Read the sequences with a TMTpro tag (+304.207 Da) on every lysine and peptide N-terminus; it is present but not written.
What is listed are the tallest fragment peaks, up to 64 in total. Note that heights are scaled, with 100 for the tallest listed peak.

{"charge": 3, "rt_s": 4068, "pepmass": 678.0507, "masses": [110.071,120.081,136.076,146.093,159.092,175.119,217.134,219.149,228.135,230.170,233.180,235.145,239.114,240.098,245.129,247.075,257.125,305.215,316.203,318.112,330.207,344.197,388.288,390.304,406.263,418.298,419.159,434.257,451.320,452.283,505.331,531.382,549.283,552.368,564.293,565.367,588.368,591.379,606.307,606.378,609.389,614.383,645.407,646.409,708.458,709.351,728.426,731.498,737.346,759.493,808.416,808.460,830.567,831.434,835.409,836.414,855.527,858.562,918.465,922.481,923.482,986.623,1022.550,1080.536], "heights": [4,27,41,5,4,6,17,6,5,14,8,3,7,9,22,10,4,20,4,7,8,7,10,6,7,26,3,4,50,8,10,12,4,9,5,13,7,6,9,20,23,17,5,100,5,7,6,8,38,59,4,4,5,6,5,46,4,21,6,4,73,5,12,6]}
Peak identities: 451.320 [y1 +K] | 614.383 [y2 +Y] | 728.426 [y3 +N] | 831.434 [y4 +C] | 918.465 [y5 +S] | 418.298 [b1 +L] | 531.382 [b2 +L] | 646.409 [b3 +D] | 759.493 [b4 +L] | 858.562 [b5 +V] | 986.623 [b6 +Q] | 390.304 [a1] | 731.498 [a4] | 830.567 [a5] | 136.076 [immonium Y] | 305.215 [cleaved tag]
First choice: LLDLVQQSCNYK (confidence 0.99)
Formula: C78[13C]14H152N18[15N]4O26S | Backbone bonds with an ion: 11 of 11 | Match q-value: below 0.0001 | Neutral mass: 2031.130 Da | Stretches of unproven order: none

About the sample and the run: The sample analysed here came from Homo sapiens. The peptides come from proteins digested with trypsin. The fragmentation method was HCD, and the measurements were made on Orbitrap Exploris 480.